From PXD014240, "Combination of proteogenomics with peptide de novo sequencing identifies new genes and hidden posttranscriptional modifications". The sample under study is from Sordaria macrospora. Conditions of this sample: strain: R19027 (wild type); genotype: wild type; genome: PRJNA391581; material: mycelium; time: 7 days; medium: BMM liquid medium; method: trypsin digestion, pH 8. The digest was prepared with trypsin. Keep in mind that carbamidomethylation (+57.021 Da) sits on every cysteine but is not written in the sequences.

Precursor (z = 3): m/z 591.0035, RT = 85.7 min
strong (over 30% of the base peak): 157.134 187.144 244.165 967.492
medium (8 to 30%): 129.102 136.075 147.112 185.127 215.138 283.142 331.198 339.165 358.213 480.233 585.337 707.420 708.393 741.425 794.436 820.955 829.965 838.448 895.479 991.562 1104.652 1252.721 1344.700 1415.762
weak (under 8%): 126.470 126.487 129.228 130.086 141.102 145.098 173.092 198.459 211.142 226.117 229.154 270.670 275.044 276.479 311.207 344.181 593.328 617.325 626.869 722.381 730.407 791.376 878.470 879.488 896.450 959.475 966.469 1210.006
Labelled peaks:
244.165 → y2
157.134 → a2
136.075 → Y immonium
185.127 → b2
129.102 → y1-18
1104.652 → y9
991.562 → y8
147.112 → y1
331.198 → y3
820.955 → y14-17^2
722.381 → y6
130.086 → y1-17
First choice: LATAYFLLRPFFSPK (0.99)
Modified residues: none
Molecular formula: C89H131N19O19
Calculated monoisotopic mass: 1769.9869 Da
Mass error: +1.0 ppm
Explained intensity: 31%
Bond coverage: 7 of 14
Protein: DUF1479 domain protein (SMACR_09161, A0A8S8ZTB3)
Location: 501-515
Order not fixed by the main ion series: L1-A2, T3-F6, L8-R9, P10-F12